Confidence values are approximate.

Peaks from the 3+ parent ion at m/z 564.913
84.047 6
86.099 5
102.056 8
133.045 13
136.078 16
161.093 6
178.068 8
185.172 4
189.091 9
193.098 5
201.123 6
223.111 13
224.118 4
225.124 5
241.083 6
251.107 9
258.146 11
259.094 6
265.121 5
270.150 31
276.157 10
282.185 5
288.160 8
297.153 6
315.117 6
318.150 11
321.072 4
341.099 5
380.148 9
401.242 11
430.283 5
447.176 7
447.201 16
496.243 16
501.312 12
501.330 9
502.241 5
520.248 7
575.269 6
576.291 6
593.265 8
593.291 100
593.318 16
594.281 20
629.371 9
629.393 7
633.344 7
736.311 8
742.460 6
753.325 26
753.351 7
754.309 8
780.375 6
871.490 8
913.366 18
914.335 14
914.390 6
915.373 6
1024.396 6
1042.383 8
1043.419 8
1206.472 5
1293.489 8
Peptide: STVISYEC[+57.0215]C[+57.0215]PGYEK
P(correct): 0.99
Not ruled out: none in contention
Modifications: carbamidomethylation on C8 and carbamidomethylation on C9; Molecular formula: C72H109N17O26S2; Explained intensity: 52%; Source protein: Transforming growth factor-beta-induced protein ig-h3 (TGFBI, Q15582); Taxon: Homo sapiens; Observed mass: 1691.717 Da; Residues whose order the peaks leave open: S1-T2, S5-Y6, G11-Y12, E13-K14
Ion assignments:
- imm. L/I, 86.10
- imm. E, 102.06
- imm. C(cam), 133.05
- imm. Y, 136.08
- a2, 161.09
- b2, 189.09
- internal-TV, 201.12
- y2-H2O, 258.15
- b3-H2O, 270.15
- y2, 276.16
- b3, 288.16
- y5^2, 297.15
- internal-C[+57.0215]C[+57.0215], 321.07
- internal-SYE, 380.15
- b4, 401.24
- y4, 496.24
- y5, 593.29
- y6-NH3, 736.31
- y6, 753.33
- b7, 780.38
- y7, 913.37
- y8-H2O, 1024.40
- y8, 1042.38

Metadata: Sample origin: Homo sapiens. Enzyme: trypsin. Mass spectrometer: TripleTOF 5600.